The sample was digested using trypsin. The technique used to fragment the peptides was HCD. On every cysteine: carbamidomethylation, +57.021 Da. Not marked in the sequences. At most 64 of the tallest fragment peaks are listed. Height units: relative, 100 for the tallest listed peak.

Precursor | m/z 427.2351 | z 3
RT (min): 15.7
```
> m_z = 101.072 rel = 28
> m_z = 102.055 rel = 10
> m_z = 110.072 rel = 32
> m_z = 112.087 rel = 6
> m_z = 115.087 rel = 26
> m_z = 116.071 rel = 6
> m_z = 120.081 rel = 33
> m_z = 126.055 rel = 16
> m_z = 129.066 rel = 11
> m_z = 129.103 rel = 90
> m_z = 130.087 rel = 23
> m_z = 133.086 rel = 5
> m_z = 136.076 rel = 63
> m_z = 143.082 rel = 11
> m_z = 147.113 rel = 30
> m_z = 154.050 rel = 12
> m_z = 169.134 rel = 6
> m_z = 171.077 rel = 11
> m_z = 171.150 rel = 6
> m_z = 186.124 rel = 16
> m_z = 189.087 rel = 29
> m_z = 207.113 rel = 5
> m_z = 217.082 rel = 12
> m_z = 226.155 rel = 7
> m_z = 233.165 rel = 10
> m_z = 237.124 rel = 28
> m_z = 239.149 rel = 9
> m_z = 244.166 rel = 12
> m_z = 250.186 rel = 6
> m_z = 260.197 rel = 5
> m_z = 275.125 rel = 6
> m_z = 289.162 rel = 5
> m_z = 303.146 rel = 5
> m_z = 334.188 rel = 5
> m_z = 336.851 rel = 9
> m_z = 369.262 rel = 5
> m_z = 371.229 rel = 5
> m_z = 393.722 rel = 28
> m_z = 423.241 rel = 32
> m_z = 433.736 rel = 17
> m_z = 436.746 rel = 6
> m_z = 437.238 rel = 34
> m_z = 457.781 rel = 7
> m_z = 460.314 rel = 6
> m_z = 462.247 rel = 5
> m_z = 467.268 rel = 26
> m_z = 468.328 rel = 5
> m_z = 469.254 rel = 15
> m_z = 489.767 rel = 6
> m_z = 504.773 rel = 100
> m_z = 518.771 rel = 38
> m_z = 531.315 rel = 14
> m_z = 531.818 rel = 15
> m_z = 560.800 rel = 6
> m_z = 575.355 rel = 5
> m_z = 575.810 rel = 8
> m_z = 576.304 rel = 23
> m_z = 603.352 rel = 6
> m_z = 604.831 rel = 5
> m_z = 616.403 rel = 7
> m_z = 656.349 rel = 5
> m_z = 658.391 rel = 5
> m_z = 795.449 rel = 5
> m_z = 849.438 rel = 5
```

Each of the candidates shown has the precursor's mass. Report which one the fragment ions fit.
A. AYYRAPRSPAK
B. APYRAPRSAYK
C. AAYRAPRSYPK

Option C.

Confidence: almost certain, 99%
Peaks accounted for:
147.113	y1
244.166	y2
604.831	y10 2+
143.082	b2
462.247	b4
393.722	b7 2+
437.238	b8 2+
518.771	b9 2+
129.103	y1-H2O
130.087	y1-NH3
226.155	y2-H2O
560.800	y9-NH3 2+
115.087	a2
112.087	Imm-R-NH3
136.076	Imm-Y